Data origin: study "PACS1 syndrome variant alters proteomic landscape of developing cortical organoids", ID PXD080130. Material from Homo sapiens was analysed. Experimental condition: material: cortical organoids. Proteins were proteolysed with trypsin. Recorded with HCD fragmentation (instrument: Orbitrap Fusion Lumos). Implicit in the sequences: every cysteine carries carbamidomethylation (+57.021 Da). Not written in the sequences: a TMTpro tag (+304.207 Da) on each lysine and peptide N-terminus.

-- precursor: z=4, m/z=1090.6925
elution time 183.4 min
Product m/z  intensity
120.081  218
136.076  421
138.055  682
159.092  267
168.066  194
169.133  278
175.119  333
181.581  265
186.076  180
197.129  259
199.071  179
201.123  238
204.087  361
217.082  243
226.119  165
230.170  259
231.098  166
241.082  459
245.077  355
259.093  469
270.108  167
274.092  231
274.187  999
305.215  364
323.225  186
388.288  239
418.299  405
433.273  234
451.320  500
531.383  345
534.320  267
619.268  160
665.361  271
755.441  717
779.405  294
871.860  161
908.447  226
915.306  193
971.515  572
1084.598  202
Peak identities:
159.09 imm W
175.12 y1
274.19 y2
305.22 whole tag
433.27 b2
534.32 b3
665.36 b4
755.44 y7
779.41 b5
908.45 b6
971.52 y9
1084.60 y10
Best candidate: GATMNEDS[+79.9663]NEEEEES[+79.9663]ENDWEEVEELSEPVLGDVR
P(correct): 90%
Also possible: -
Mods: phosphorylation on S8 and phosphorylation on S15
Share of listed intensity explained: 37%
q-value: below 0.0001
Protein: DNA repair protein complementing XP-C cells (XPC, Q01831)
Taxon: Homo sapiens